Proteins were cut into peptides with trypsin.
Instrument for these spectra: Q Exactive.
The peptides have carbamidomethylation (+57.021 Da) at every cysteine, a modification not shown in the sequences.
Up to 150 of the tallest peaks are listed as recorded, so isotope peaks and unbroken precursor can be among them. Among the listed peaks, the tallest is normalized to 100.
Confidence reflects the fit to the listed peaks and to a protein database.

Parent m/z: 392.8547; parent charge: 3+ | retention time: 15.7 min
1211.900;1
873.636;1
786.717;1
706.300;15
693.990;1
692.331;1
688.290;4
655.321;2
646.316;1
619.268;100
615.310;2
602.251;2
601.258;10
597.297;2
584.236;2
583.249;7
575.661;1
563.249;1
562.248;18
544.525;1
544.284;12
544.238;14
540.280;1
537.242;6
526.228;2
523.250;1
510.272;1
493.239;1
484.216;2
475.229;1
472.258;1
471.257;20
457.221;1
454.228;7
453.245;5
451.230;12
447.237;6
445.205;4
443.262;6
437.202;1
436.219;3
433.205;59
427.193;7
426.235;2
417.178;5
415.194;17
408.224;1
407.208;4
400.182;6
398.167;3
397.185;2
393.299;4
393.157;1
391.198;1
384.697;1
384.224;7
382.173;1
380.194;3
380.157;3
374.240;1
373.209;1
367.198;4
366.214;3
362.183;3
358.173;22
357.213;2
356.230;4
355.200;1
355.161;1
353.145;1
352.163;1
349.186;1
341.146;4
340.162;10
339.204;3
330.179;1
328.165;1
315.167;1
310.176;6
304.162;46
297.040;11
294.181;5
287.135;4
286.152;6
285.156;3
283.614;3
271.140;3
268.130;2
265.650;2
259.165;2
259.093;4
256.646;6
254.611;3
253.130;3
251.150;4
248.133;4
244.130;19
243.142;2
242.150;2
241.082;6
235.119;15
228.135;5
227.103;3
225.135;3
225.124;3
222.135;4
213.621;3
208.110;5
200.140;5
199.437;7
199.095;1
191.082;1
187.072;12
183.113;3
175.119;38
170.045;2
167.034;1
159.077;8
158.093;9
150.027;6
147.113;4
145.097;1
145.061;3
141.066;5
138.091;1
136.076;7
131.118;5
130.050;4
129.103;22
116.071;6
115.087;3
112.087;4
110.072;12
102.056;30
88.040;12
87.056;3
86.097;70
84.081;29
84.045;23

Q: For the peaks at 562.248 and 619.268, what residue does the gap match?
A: The gap is 57.020, which matches glycine (G), residue mass 57.021.

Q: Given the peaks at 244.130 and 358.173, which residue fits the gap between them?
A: Difference 114.043, in line with asparagine (N) (residue mass 114.043).

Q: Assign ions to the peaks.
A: {"175.119": "y1", "304.162": "y2", "433.205": "y3", "562.248": "y4", "619.268": "y5", "706.300": "y6", "244.130": "b2", "358.173": "b3", "471.257": "b4", "615.310": "b6", "437.202": "b8^2+", "158.093": "y1-NH3", "286.152": "y2-H2O", "287.135": "y2-NH3", "415.194": "y3-H2O", "544.238": "y4-H2O", "601.258": "y5-H2O", "688.290": "y6-H2O", "227.103": "b2-NH3", "340.162": "b3-H2O", "341.146": "b3-NH3", "453.245": "b4-H2O", "454.228": "b4-NH3", "540.280": "b5-H2O", "597.297": "b6-H2O", "88.040": "a1", "330.179": "a3", "443.262": "a4", "145.061": "internal SG", "159.077": "internal GE-CO", "187.072": "internal GE", "200.140": "internal NL-CO", "228.135": "internal NL", "241.082": "internal EE-H2O", "259.093": "internal EE", "315.167": "internal NLS", "356.230": "internal KNL", "84.045": "imm(E-H2O)", "84.081": "imm(K-NH3)", "86.097": "imm(L/I)", "87.056": "imm(N)", "102.056": "imm(E)", "112.087": "imm(R-NH3)", "472.258": "b4 13C", "563.249": "y4 13C"}

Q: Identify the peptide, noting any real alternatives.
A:
* DKNLSGEEER - high, 99%

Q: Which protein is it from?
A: Ribonuclease Y (rny, A0A0B7GVG2, Treponema phagedenis), residues 121 to 130.